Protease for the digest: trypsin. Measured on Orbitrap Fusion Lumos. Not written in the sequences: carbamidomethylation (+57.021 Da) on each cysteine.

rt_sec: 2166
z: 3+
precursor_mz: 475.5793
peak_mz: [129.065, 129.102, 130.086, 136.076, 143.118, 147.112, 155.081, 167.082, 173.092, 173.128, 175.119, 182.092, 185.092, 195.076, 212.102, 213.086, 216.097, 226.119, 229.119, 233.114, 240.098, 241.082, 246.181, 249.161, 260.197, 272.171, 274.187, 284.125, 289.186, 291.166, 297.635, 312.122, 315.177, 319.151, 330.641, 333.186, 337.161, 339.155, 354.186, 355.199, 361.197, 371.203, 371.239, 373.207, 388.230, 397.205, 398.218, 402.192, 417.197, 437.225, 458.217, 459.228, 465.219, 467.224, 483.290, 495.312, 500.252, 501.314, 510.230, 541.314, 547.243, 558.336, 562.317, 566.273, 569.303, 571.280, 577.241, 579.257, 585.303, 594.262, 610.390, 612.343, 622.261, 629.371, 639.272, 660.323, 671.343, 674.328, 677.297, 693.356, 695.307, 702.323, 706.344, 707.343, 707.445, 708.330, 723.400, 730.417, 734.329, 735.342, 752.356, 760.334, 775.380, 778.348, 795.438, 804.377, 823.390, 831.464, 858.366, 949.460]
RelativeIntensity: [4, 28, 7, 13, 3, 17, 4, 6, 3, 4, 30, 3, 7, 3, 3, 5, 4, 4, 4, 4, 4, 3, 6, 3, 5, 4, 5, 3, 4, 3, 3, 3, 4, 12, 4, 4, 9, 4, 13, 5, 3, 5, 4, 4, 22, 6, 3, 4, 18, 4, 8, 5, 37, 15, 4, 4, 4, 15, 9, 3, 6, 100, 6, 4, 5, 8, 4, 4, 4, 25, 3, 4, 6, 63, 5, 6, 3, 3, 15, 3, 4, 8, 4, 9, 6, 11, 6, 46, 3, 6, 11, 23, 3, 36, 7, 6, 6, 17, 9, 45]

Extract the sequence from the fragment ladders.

Precursor: m/z 475.5793; charge: 3+; neutral mass: 1423.716 Da.

Reading from the C-terminal end, the y series starts at water plus a proton (19.018):
y1 175.119: +156.101 = R
y2 274.187: +99.068 = V
y3 388.230: +114.043 = N
y4 501.314: +113.084 = L/I
y5 558.336: +57.022 = G
y6 629.371: +71.035 = A
y7 730.417: +101.046 = T
y8 831.464: +101.047 = T
Spacing between the final y ion and MH+: 593.26 = an open gap

Reading the b ions from the N-terminus, with a proton (1.007) as the start:
b 337.161: +336.154 = an open gap
b 465.219: +128.058 = Q
b 594.262: +129.043 = E
b 695.307: +101.045 = T

The steps fix <336.154>QETTAGLNVR, where a mass stands for residues that they leave open. L is written for L/I.

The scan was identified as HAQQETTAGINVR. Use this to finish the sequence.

336.154 = HAQ (calculated 336.155)
Its calculated mass is 1423.717 Da, and the precursor gives 1423.716.

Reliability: 0.99
Explained peaks:
* 175.119 = y1
* 274.187 = y2
* 388.230 = y3
* 501.314 = y4
* 558.336 = y5
* 629.371 = y6
* 730.417 = y7
* 831.464 = y8
* 337.161 = b3
* 465.219 = b4
* 233.114 = b4^2+
* 594.262 = b5
* 297.635 = b5^2+
* 695.307 = b6
* 371.203 = y3-NH3
* 541.314 = y5-NH3
* 612.343 = y6-NH3
* 319.151 = b3-H2O
* 577.241 = b5-NH3
* 677.297 = b6-H2O
* 339.155 = b6-H2O^2+
* 778.348 = b7-H2O
* 437.225 = a4
* 129.065 = int AG
* 155.081 = int TA-H2O
* 173.092 = int TA